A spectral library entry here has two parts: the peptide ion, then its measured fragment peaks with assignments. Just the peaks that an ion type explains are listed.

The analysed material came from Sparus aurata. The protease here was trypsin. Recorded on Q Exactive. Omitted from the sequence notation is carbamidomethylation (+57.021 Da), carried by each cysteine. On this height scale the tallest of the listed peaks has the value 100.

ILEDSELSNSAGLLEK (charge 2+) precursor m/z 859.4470
m/z=129.102; h=75; annotation=y1-H2O
m/z=147.112; h=40; annotation=y1
m/z=199.179; h=100; annotation=a2
m/z=227.174; h=60; annotation=b2
m/z=258.143; h=18; annotation=y2-H2O
m/z=389.237; h=21; annotation=y3
m/z=559.341; h=28; annotation=y5
m/z=918.484; h=74; annotation=y9
m/z=1031.559; h=48; annotation=y10
m/z=1247.637; h=28; annotation=y12
m/z=1362.665; h=33; annotation=y13
m/z=1491.715; h=31; annotation=y14
m/z=1492.717; h=36; annotation=y14 iso1
How sure: 0.99

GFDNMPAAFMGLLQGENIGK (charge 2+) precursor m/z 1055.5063
m/z=147.112; h=10; annotation=y1
m/z=169.096; h=17; annotation=int(PA)
m/z=177.101; h=22; annotation=a2
m/z=204.133; h=25; annotation=y2
m/z=205.096; h=18; annotation=b2
m/z=230.076; h=19; annotation=int(DN)
m/z=240.133; h=22; annotation=int(PAA)
m/z=320.122; h=12; annotation=b3
m/z=387.201; h=12; annotation=int(PAAF)
m/z=431.259; h=16; annotation=y4
m/z=434.165; h=21; annotation=b4
m/z=548.178; h=19; annotation=b5-NH3
m/z=565.205; h=37; annotation=b5
m/z=617.322; h=36; annotation=y6
m/z=728.354; h=18; annotation=y7-NH3
m/z=745.380; h=23; annotation=y7
m/z=773.402; h=10; annotation=y15++
m/z=773.906; h=10; annotation=y15++ iso1
m/z=858.464; h=33; annotation=y8
m/z=971.548; h=9; annotation=y9
m/z=1028.568; h=45; annotation=y10
m/z=1159.609; h=33; annotation=y11
m/z=1306.677; h=34; annotation=y12
m/z=1377.714; h=22; annotation=y13
m/z=1448.751; h=11; annotation=y14
m/z=1545.802; h=100; annotation=y15
How sure: 0.99

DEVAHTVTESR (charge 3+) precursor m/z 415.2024
m/z=88.039; h=31; annotation=a1
m/z=102.055; h=46; annotation=imm(E)
m/z=110.071; h=94; annotation=imm(H)
m/z=175.118; h=37; annotation=y1
m/z=209.102; h=43; annotation=int(AH)
m/z=217.080; h=100; annotation=a2
m/z=245.075; h=44; annotation=b2
m/z=262.149; h=51; annotation=y2
m/z=308.170; h=18; annotation=int(VAH)
m/z=406.203; h=49; annotation=y7-H2O++
m/z=441.722; h=30; annotation=y8-H2O++
m/z=450.727; h=24; annotation=y8++
m/z=492.237; h=46; annotation=y4
m/z=500.262; h=16; annotation=y9++
m/z=591.304; h=33; annotation=y5
m/z=692.354; h=64; annotation=y6
How sure: 0.99

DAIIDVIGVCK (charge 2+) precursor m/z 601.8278
m/z=84.081; h=12; annotation=imm(K-NH3)
m/z=86.097; h=100; annotation=imm(L/I)
m/z=88.040; h=3; annotation=a1
m/z=129.102; h=14; annotation=y1-H2O
m/z=130.086; h=4; annotation=y1-NH3
m/z=143.118; h=3; annotation=int(IG-CO)
m/z=147.112; h=9; annotation=y1
m/z=159.076; h=4; annotation=a2
m/z=171.112; h=3; annotation=int(IG)
m/z=185.164; h=10; annotation=int(VI-CO)
m/z=187.071; h=7; annotation=b2
m/z=201.123; h=12; annotation=int(ID-CO)
m/z=213.159; h=4; annotation=int(VI)
m/z=229.118; h=3; annotation=int(ID)
m/z=272.160; h=3; annotation=a3
m/z=300.154; h=8; annotation=b3
m/z=307.142; h=7; annotation=y2
m/z=463.232; h=7; annotation=y4
m/z=576.315; h=3; annotation=y5
m/z=790.409; h=6; annotation=y7
m/z=903.496; h=6; annotation=y8
How sure: 0.99

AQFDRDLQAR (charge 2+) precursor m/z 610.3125
m/z=86.096; h=83; annotation=imm(L/I)
m/z=101.071; h=29; annotation=imm(Q)
m/z=112.087; h=26; annotation=imm(R-NH3)
m/z=120.080; h=29; annotation=imm(F)
m/z=158.092; h=17; annotation=y1-NH3
m/z=175.118; h=100; annotation=y1
m/z=183.075; h=28; annotation=b2-NH3
m/z=200.102; h=43; annotation=b2
m/z=379.714; h=85; annotation=y6++
m/z=487.295; h=54; annotation=y4
m/z=601.795; h=21; annotation=precursor-NH3++
m/z=602.321; h=14; annotation=y5
m/z=733.321; h=32; annotation=b6
m/z=856.417; h=15; annotation=y7-NH3
m/z=1003.490; h=49; annotation=y8-NH3
How sure: 0.99